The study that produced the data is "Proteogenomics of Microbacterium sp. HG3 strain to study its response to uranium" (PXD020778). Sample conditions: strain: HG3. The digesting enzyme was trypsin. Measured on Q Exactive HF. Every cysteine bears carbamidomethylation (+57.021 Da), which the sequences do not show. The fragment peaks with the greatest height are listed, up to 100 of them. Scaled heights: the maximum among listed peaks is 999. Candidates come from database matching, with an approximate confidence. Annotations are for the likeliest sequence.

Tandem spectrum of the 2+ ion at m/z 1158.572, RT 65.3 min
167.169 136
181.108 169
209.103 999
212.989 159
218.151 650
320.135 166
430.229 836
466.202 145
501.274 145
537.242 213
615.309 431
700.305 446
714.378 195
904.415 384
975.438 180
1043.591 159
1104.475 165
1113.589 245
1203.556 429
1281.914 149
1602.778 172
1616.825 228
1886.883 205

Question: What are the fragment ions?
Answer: 209.103 b(2), 430.229 y(4), 218.151 y(2), 700.305 b(6), 615.309 y(6), 1203.556 b(11), 1113.589 y(11), 1616.825 y(16), 537.242 b(5), 1886.883 b(18), 714.378 y(7), 975.438 b(9), 181.108 a(2), 320.135 b(3)-H2O, 1104.475 b(10), 466.202 b(4), 501.274 y(5)

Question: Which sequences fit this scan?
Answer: HAEQAYGFAEVGQTIVNAPDAK (confident)